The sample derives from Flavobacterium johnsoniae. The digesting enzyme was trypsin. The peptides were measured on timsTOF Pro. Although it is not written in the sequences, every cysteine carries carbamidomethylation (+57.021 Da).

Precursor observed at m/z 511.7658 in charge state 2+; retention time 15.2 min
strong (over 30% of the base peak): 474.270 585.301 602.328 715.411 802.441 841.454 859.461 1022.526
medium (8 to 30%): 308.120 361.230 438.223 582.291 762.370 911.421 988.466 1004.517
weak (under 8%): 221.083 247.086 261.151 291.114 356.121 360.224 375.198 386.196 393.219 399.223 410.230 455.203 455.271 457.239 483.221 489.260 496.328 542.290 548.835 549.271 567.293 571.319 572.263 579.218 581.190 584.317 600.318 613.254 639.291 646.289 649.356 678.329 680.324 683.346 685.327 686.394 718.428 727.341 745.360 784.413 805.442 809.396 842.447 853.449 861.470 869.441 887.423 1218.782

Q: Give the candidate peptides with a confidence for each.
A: {"YGSLQNVNK": "99%"}

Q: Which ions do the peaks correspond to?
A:
261.151 → y2
360.224 → y3
474.270 → y4
602.328 → y5
715.411 → y6
802.441 → y7
859.461 → y8
308.120 → b3
549.271 → b5
762.370 → b7
457.239 → y4-17
585.301 → y5-17
393.219 → y7-17^2
841.454 → y8-18
842.447 → y8-17
646.289 → b6-17
745.360 → b7-17
1022.526 → p

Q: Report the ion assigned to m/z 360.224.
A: Identity of m/z 360.224: y3 - the last 3 residues (VNK), charge 1+.

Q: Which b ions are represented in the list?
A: b3, b5 and b7.

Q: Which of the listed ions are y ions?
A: y2, y3, y4, y5, y6, y7 and y8.